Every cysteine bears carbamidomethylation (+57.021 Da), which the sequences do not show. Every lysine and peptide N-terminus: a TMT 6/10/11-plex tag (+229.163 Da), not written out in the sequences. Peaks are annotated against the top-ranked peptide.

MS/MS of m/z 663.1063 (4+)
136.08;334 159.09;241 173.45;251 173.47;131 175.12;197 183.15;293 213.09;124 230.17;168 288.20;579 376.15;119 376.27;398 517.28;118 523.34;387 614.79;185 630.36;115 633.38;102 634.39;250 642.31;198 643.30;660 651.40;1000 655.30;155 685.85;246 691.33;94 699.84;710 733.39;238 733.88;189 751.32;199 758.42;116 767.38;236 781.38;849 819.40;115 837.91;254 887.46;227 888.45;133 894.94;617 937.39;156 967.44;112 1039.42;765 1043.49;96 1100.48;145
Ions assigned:
136.08 immonium Y
230.17 whole tag
376.27 y1
523.34 y2
614.79 b9(2+)
643.30 b10(2+)
651.40 y3
691.33 b11-17(2+)
699.84 b11(2+)
781.38 b12(2+)
819.40 b5
837.91 b13(2+)
894.94 b14(2+)
1043.49 b7
Peptide: DETPFSHGQGLYINPIQFK
Posterior probability: 99%
Molecular formula: C117[13C]8H187N27[15N]2O34 | Theoretical neutral mass: 2648.4004 Da | Precursor mass error: -1.6 ppm | Bonds covered: 11 of 18 | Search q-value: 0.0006 | Observed mass: 2648.396 Da | Order taken from the database: D1-F5, S6-H7, G8-Q9, P15-I16
Likely co-fragmented peptide: GETLQEYWWCTER, 3+, precursor 662.98. Ions: y1 175.12, b4 630.36, y5 751.32, b5 758.42, b6 887.46, y6 937.39

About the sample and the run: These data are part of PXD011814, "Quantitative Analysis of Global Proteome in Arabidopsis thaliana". Sample origin: Arabidopsis thaliana. Sample conditions: material: seedling. Digested with trypsin. Mass spectrometer Q Exactive, fragmentation HCD.